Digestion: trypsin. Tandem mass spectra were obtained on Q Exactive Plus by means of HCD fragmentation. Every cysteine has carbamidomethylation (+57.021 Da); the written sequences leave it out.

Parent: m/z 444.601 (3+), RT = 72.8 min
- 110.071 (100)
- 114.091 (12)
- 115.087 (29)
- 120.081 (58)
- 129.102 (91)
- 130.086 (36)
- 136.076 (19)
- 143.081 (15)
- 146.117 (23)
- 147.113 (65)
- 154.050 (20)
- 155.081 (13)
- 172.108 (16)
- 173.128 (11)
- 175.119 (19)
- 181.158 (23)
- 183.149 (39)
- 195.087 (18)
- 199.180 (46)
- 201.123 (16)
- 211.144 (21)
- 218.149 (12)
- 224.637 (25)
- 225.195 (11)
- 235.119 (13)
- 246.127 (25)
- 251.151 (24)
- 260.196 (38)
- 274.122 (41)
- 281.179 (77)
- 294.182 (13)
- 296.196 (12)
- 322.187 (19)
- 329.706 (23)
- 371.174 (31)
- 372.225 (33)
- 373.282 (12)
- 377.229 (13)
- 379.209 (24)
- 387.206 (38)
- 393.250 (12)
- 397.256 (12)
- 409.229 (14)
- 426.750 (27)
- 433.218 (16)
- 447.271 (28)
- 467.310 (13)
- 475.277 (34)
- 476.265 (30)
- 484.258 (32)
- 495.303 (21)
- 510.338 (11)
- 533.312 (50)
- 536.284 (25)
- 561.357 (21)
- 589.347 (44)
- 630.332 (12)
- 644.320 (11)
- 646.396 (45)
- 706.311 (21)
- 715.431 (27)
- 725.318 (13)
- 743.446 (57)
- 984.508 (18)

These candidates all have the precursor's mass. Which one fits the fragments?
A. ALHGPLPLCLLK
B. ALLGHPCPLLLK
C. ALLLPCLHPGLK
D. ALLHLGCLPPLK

The answer is A. How many b and y ions match? 11 for A, 6 for B, 2 for C and 2 for D.

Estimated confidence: 99%
Assigned peaks: 110.071 immonium H; 129.102 y1-H2O; 130.086 y1-NH3; 147.113 y1; 260.196 y2; 322.187 b3; 371.174 internal-PLC; 372.225 y6^2; 373.282 y3; 379.209 b4; 387.206 internal-LCL; 476.265 b5; 484.258 internal-LPLC; 533.312 y4; 589.347 b6; 646.396 y5; 743.446 y6